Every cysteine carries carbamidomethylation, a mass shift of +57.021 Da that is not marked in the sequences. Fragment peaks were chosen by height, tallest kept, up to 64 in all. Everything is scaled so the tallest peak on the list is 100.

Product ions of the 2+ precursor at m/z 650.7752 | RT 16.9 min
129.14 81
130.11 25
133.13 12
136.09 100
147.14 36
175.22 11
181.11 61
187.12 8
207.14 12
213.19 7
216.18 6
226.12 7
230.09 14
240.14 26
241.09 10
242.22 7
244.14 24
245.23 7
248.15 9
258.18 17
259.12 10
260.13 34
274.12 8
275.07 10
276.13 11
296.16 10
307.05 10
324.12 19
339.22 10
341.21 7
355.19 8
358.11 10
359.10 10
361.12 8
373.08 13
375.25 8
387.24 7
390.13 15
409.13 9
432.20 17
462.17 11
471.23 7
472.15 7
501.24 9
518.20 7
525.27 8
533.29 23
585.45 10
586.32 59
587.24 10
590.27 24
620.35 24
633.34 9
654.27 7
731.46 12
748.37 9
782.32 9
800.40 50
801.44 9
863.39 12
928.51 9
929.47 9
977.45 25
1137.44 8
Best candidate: YCNDQSTGDIK
Confidence: secure
Formula: C52H81N15O22S | Calculated mass: 1299.5401 Da | From protein: Hypoxanthine-guanine phosphoribosyltransferase (HPRT1, P00492) | Organism: Homo sapiens | Measured neutral mass: 1299.536 Da
Annotated peaks:
129.14,y1-H2O
147.14,y1
260.13,y2
296.16,a2
324.12,b2
375.25,y3
432.20,y4
525.27,a4
533.29,y5
620.35,y6
748.37,y7
863.39,y8
977.45,y9

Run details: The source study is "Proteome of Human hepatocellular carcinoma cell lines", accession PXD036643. Sample species: Homo sapiens. Sample conditions: run type: fraction series; strain: HCCLM3; material: cultured cells; health: hepatocellular carcinoma; medium: DMEM with 10% fetal bovine serum; extract: whole-cell lysate tryptic peptides, high-pH reversed-phase fractionated; fraction: 1. Enzyme used for proteolysis: trypsin. MS2 spectra: HCD, acquired on Q Exactive HF. Fragment m/z values are accurate only to about 0.5.